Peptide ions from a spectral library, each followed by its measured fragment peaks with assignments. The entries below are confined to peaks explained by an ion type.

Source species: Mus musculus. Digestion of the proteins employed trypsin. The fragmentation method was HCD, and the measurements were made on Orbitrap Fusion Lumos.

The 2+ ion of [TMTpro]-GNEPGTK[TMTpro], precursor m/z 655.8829
305.215 12 whole tag
362.236 15 b1
448.285 3 a2
451.320 19 y1
476.280 15 b2
552.369 10 y2
577.327 18 a3
605.322 67 b3
609.389 6 y3
646.878 9 parent-H2O(2+)
647.370 11 parent-NH3(2+)
688.433 4 y4-H2O
702.371 4 b4
706.443 100 y4
759.400 5 b5
817.469 6 y5-H2O
832.449 3 a6
835.488 8 y5
860.445 12 b6
949.527 6 y6
How sure: very high, 99%

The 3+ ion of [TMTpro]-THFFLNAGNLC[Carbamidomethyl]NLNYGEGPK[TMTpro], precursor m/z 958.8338
110.071 14 immonium H
120.081 28 immonium F
136.076 11 immonium Y
186.088 7 int NA
228.134 17 int LN
272.165 22 b2(2+)
274.122 8 int LC[Carbamidomethyl]
274.690 13 y2(2+)
275.081 23 int C[Carbamidomethyl]N
285.156 8 int GNL
299.171 10 int LNA
305.215 32 whole tag
345.699 53 b3(2+)
388.165 19 int NLC[Carbamidomethyl]
406.263 35 b1
419.233 60 b4(2+)
451.321 61 y1
475.775 23 b5(2+)
515.328 15 a2
525.311 10 b2-H2O
532.797 43 b6(2+)
533.296 49 b6(2+) isotope
543.323 56 b2
548.374 62 y2
568.316 33 b7(2+)
596.826 22 b8(2+)
605.396 100 y3
653.848 50 b9(2+)
654.348 57 b9(2+) isotope
662.397 21 a3
690.391 50 b3
710.388 21 b10(2+)
734.437 22 y4
791.461 77 y5
809.466 14 a4
837.457 48 b4
950.544 33 b5
954.514 28 y6
1051.539 10 y7-NH3
1064.582 39 b6
1068.566 23 y7
1135.629 12 b7
1136.626 13 b7 isotope
1181.653 10 y8
1192.639 10 b8
How sure: very high, 99%

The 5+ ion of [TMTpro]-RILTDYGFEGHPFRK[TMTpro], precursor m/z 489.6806
102.055 53 immonium E
110.072 86 immonium H
120.081 100 immonium F
136.076 43 immonium Y
305.215 38 whole tag
426.276 63 y4(2+)
451.321 29 y1
452.284 99 b5(2+)
494.805 7 y5(2+)
523.317 27 y6(2+)
533.816 14 b6(2+)
557.376 7 b2-NH3
562.326 60 b7(2+)
587.838 23 y7(2+)
588.337 23 y7(2+) isotope
635.861 14 b8(2+)
636.362 16 b8(2+) isotope
700.382 8 b9(2+)
700.884 12 b9(2+) isotope
728.894 13 b10(2+)
729.395 21 b10(2+) isotope
834.520 6 y4-NH3
1123.644 8 b7
1124.650 8 b7 isotope
How sure: very high, 99%

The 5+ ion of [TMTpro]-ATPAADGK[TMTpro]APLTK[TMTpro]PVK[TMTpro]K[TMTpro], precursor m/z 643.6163
305.215 78 whole tag
348.257 19 a1
376.252 54 b1
451.321 71 y1
459.289 15 b2-H2O
477.300 100 b2
540.377 57 y4(2+)
561.370 14 int GK[TMTpro]A
608.417 17 y8(3+)
632.096 16 y9(3+)
645.392 32 b4
660.893 42 b8(2+)
676.395 12 int ADGK[TMTpro]
696.411 54 b9(2+)
716.425 20 b5
807.051 12 y6(2+)
807.554 15 y6(2+) isotope
831.456 87 b6
883.626 14 y2
912.120 59 y8(2+)
913.256 16 y15(3+)
1079.744 52 y4
1391.813 13 b9
How sure: very high, 99%

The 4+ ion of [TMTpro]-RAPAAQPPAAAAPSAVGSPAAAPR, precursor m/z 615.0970
141.102 2 int AP-CO
157.097 6 int VG
167.082 15 int PS-H2O
169.097 3 int AP
175.119 2 y1
185.092 8 int PS
228.135 2 int AVG
238.119 20 int APS-H2O
240.135 3 int APA
255.146 7 y2-NH3
256.130 12 int APS
266.150 2 int PPA
272.172 5 y2
291.672 8 y6(2+)
311.172 3 int APAA
326.183 4 y3-NH3
337.187 6 int PPAA
343.209 3 y3
355.198 3 int PSAV
408.225 7 int PPAAA
412.220 1 int PSAVG
414.247 6 y4
450.273 22 b6(2+)
479.262 6 int PPAAAA
485.284 7 y5
498.800 14 b7(2+)
531.789 2 y12-H2O(2+)
540.794 4 y12(2+)
547.326 3 b8(2+)
565.310 2 y6-NH3
582.337 35 y6
582.845 43 b9(2+)
609.851 1 b10-NH3(2+)
618.364 75 b10(2+)
653.882 100 b11(2+)
669.369 13 y7
689.401 89 b12(2+)
708.379 5 y8-H2O
726.391 67 y8
771.479 2 b5
772.436 5 b14-H2O(2+)
781.443 5 b14(2+)
807.448 2 y9-H2O
807.957 4 b15-H2O(2+)
816.963 5 b15(2+)
825.459 22 y9
871.546 5 a6
878.484 1 y10-H2O
882.509 2 b6-NH3
896.497 10 y10
899.540 23 b6
965.518 3 y11-H2O
983.529 13 y11
1062.570 3 y12-H2O
1075.632 2 b8-H2O
1080.582 18 y12
1235.717 1 b10
1306.766 1 b11
1377.795 3 b12
How sure: very high, 99%

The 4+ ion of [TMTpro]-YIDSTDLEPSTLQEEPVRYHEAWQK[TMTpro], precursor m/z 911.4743
102.055 4 immonium E
110.071 3 immonium H
157.097 4 int PS-CO
159.091 4 immonium W
167.081 4 int PS-H2O
171.076 5 int ST-H2O
185.092 6 int PS
189.087 2 int ST
201.123 6 int ID-CO
217.082 4 int TD
229.118 6 int ID
243.134 3 int LE
268.129 15 int PST-H2O
286.104 5 int DST-H2O
286.140 7 int PST
304.115 3 int DST
305.214 11 whole tag
440.283 5 a1
451.321 26 y1
468.279 32 b1
527.282 3 int PSTLQ
562.352 7 y2-NH3
579.379 15 y2
581.362 30 b2
696.390 45 b3
783.422 14 b4
809.446 19 y10(2+)
836.496 10 y4
865.461 3 y11-NH3(2+)
866.458 4 b5-H2O
873.966 9 y11(2+)
884.470 7 b5
929.481 2 y12-H2O(2+)
938.486 15 y12(2+)
965.540 6 y5
981.481 7 b6-H2O
993.515 3 y13-H2O(2+)
994.007 8 y13-NH3(2+)
999.497 100 b6
1002.517 14 y13(2+)
1059.061 9 y14(2+)
1084.583 4 y6-H2O
1109.581 5 y15(2+)
1112.582 18 b7
1144.595 2 y16-NH3(2+)
1153.105 7 y16(2+)
1193.116 7 y17-NH3(2+)
1201.626 29 y17(2+)
1213.629 4 a8
1241.624 40 b8
How sure: very high, 99%